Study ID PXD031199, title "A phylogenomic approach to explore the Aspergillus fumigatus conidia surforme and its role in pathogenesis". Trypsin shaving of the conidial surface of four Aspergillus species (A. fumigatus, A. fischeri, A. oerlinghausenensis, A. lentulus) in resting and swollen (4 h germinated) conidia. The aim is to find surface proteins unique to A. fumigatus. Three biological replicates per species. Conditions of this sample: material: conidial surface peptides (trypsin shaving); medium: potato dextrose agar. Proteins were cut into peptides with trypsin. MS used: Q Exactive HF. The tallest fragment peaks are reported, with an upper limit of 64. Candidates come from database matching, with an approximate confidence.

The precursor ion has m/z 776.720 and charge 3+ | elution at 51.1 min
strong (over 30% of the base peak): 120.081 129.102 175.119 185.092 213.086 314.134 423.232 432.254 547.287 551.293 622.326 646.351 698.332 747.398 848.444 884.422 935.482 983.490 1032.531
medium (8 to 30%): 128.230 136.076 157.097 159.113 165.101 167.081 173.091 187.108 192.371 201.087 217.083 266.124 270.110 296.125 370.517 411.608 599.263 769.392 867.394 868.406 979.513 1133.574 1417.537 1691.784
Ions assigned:
- y1, 175.119
- y4, 432.254
- y5, 547.287
- y6, 646.351
- y7, 747.398
- y8, 848.444
- y9, 935.482
- y10, 1032.531
- y11, 1133.574
- b2, 187.108
- b4, 423.232
- b5, 551.293
- b6, 622.326
- b7, 769.392
- b8, 884.422
- b9, 983.490
- b8-NH3, 867.394
- a2, 159.113
- PS-CO internal, 157.097
- PS-H2O internal, 167.081
- PS internal, 185.092
- PD internal, 213.086
- DT internal, 217.083
- HQ internal, 266.124
- PDT-H2O internal, 296.125
- PDT internal, 314.134
- PDTPST internal, 599.263
- imm F, 120.081
Candidate peptides:
* SVVHQAFDVPDTPSTTVDSVAR (confidence 99%)
Modifications: none
Molecular formula: C100H158N28O36
Theoretical neutral mass: 2327.1394 Da
Matched intensity: 79%
Bond coverage: 16 of 21
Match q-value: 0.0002
Neutral mass: 2327.138 Da
Residues whose order the peaks leave open: S1-V2, V3-H4, P10-D11, S19-A21